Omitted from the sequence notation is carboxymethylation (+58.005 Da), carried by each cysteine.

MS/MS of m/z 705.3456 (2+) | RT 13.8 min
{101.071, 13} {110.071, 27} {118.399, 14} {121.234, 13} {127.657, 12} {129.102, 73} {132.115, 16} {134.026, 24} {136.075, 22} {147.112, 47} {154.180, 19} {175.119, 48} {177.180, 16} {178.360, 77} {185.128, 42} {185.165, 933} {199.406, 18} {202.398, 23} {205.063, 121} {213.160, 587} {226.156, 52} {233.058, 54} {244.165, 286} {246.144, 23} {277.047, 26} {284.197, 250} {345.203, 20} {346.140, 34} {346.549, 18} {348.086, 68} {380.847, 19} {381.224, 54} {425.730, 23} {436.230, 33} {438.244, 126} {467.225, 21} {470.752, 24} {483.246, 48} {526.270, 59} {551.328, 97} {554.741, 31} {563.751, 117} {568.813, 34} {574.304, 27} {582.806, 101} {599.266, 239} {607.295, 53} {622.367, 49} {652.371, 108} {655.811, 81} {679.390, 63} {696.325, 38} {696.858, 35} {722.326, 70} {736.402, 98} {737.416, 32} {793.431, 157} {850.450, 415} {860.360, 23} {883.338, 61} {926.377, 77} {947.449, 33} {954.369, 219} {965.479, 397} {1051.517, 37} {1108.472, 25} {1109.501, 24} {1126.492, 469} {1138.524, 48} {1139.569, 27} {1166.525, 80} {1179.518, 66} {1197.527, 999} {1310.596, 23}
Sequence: VIACDGGGGALGHPK - 0.99
Mods: only the fixed ones | Error: -0.2 ppm | Intensity explained: 80% | Backbone bonds with an ion: 14 of 14 | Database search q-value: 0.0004 | Protein match: NADH dehydrogenase [ubiquinone] iron-sulfur protein 6, mitochondrial (NDUFS6, O75380) | Protein positions: 84-98 | Taxon: Homo sapiens | Measured neutral mass: 1408.677 Da | Residues the ladder does not order: none
Assignments: 110.071 [Imm-H] | 129.102 [y1-H2O] | 147.112 [y1] | 185.128 [int. IA] | 185.165 [a2] | 205.063 [int. AC-CO] | 213.160 [b2] | 226.156 [y2-H2O] | 233.058 [int. AC] | 244.165 [y2] | 277.047 [int. CD] | 284.197 [b3] | 346.140 [int. IAC] | 348.086 [int. ACD] | 381.224 [y3] | 425.730 [y10^2+] | 438.244 [y4] | 483.246 [y11^2+] | 551.328 [y5] | 554.741 [y12-H2O^2+] | 563.751 [y12^2+] | 599.266 [y13^2+] | 622.367 [y6] | 655.811 [y14^2+] | 679.390 [y7] | 736.402 [y8] | 793.431 [y9] | 850.450 [y10] | 965.479 [y11] | 1108.472 [y12-H2O] | 1126.492 [y12] | 1138.524 [a13] | 1166.525 [b13] | 1179.518 [y13-H2O] | 1197.527 [y13]

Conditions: The sample analysed here came from Homo sapiens. Sample conditions: material: sperm; extract: acid-extracted protamines, gel bands of protamine 1 and 2. Peptides were produced with trypsin as the protease. The instrument in this experiment was Orbitrap Fusion Lumos.